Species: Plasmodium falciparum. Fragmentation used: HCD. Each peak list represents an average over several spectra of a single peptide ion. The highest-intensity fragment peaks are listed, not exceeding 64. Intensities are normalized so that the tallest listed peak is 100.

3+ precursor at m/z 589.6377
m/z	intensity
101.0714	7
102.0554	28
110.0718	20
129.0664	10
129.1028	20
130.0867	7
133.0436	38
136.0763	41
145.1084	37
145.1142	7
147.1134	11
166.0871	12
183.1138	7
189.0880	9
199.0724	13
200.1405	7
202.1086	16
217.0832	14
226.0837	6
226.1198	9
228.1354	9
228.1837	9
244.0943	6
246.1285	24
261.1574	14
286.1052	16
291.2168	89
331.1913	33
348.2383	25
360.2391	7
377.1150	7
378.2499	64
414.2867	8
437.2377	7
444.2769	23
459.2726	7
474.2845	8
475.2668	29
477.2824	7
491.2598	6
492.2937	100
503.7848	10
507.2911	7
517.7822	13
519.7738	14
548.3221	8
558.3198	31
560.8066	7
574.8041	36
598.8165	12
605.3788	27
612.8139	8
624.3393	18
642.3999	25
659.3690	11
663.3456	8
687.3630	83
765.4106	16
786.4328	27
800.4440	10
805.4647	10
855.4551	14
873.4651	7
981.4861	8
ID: [iTRAQ4plex]-WINEVSEC[Carbamidomethyl]INSK[iTRAQ4plex], 99%
Mods: an iTRAQ 4-plex tag on the N-terminus, carbamidomethylation on C8 and an iTRAQ 4-plex tag on K12; Order not shown by the fragments: none
Assigned peaks: 102.0554 imm(E) | 133.0436 imm(C(cam)) | 145.1084 tag ion | 189.0880 internal SE-CO | 199.0724 internal SE-H2O | 200.1405 internal IN-CO | 217.0832 internal SE | 226.0837 internal NE-H2O | 228.1354 internal IN | 244.0943 internal NE | 291.2168 y1 | 331.1913 b1 | 360.2391 y2-H2O | 377.1150 internal SEC[Carbamidomethyl] | 378.2499 y2 | 444.2769 b2 | 474.2845 y3-H2O | 475.2668 y3-NH3 | 492.2937 y3 | 558.3198 b3 | 605.3788 y4 | 659.3690 a4 | 687.3630 b4 | 765.4106 y5 | 786.4328 b5 | 855.4551 b6-H2O | 873.4651 b6 | 981.4861 y7